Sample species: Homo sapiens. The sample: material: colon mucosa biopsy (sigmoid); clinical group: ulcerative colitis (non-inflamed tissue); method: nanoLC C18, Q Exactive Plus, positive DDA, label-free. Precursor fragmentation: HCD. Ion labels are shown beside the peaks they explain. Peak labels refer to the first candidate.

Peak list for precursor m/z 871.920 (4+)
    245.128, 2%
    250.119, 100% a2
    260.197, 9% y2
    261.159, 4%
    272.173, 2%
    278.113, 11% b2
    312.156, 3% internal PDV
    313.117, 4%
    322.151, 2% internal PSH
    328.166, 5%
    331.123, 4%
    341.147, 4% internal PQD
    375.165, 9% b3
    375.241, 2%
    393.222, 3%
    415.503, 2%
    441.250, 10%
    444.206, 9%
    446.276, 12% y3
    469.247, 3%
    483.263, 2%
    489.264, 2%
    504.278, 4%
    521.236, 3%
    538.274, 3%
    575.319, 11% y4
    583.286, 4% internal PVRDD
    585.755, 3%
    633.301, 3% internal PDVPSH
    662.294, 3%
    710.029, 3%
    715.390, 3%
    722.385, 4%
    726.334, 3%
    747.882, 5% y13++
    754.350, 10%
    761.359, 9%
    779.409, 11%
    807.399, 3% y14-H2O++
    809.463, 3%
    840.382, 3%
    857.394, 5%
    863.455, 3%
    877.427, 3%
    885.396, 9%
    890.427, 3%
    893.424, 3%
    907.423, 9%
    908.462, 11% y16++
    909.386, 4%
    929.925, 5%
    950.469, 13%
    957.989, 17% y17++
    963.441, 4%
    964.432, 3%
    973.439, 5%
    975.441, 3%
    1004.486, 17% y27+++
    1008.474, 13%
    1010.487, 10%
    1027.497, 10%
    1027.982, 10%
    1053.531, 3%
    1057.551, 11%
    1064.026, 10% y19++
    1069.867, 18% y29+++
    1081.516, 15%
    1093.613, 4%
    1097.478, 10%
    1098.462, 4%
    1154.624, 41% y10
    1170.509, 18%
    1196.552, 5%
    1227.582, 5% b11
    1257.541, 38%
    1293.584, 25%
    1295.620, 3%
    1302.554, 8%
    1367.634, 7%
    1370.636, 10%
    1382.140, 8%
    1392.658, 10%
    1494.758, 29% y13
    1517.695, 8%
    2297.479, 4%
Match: NYPVPVRDDGNMPDVPSHPQDPQGPSLEWLK
Confidence: 0.90
Mods: none
Taxon: Homo sapiens
Order not fixed by the main ion series: N1-Y2, P5-N11, P13-D14, P16-H18, P19-D21, P22-L27, L30-K31